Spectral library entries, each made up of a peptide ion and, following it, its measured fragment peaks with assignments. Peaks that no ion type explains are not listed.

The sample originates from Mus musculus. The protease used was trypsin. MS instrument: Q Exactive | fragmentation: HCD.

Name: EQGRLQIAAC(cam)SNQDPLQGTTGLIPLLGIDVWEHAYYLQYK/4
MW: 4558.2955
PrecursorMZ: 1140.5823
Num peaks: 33
339.203 21 int. PLQ
712.374 19 b6
714.381 10 y5
786.367 12 b14^2+
807.449 12 b7-H2O
825.460 35 b7
896.497 32 b8
955.464 10 b17^2+
967.535 38 b9
996.873 26 y26^3+
1054.550 100 y17^2+
1085.539 14 y8
1111.091 20 y18^2+
1127.563 20 b10
1196.147 27 y20^2+
1214.591 17 b11
1246.673 22 y21^2+
1297.200 10 y22^2+
1297.695 17 y22^2+ 13C
1325.710 52 y23^2+
1328.644 12 b12
1381.227 19 y24-NH3^2+
1389.734 12 y24^2+
1400.666 15 y10
1456.697 19 b13
1486.301 11 y26-NH3^2+
1494.806 28 y26^2+
1553.736 16 b14-H2O
1554.703 16 b14-NH3
1571.727 86 b14
1614.765 15 y12
1784.869 23 y14
2108.097 50 y17
Assignment confidence: 0.99